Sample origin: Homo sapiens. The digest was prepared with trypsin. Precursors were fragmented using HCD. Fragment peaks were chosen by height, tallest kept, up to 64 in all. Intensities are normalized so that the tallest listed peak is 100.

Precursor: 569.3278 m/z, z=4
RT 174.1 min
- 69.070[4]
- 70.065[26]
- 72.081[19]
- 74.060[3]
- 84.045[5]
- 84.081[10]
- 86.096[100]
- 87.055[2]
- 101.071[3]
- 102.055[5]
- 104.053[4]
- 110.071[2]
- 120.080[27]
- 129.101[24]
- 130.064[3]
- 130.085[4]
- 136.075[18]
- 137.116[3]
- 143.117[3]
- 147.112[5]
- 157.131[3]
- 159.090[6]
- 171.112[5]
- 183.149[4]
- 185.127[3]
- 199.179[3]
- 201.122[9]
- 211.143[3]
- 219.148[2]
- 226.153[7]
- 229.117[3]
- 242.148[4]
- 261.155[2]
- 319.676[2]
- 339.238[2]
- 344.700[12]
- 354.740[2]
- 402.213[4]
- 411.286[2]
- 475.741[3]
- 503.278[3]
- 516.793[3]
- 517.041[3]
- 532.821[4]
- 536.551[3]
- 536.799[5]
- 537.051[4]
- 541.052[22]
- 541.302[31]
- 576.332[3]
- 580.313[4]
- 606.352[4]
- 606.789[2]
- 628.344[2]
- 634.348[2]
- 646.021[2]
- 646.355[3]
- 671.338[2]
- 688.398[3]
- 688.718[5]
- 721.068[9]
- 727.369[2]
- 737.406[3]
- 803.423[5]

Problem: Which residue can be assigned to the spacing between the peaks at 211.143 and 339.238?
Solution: Taking the difference yields 128.095, in agreement with lysine (K), residue mass 128.095.

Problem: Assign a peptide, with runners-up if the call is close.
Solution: IPKIQKLLQDFFN[Deamidated]GKELNK (prob. 0.99)

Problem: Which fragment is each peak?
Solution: 86.096 is immonium L/I | 541.302 is y18⁴⁺ isotope | 120.080 is immonium F | 70.065 is immonium P | 129.101 is y1-H2O | 541.052 is y18⁴⁺ | 344.700 is y6²⁺ | 84.081 is immonium K-NH3 | 721.068 is y18³⁺ | 226.153 is internal PK | 147.112 is y1 | 803.423 is y7 | 84.045 is immonium E-H2O | 102.055 is immonium E | 688.718 is y17³⁺ | 183.149 is a2 | 402.213 is y7²⁺ | 242.148 is internal IQ | 130.085 is y1-NH3 | 101.071 is immonium Q | 646.355 is y16³⁺ isotope | 211.143 is b2 | 503.278 is y4 | 475.741 is y8²⁺ | 516.793 is y17⁴⁺ | 74.060 is y1²⁺ | 688.398 is y6 | 517.041 is y17⁴⁺ isotope | 354.740 is b6²⁺ | 87.055 is immonium N | 339.238 is b3 | 646.021 is y16³⁺ | 634.348 is b16³⁺ | 411.286 is b7²⁺ | 727.369 is y12²⁺ | 261.155 is y2 | 606.789 is y10²⁺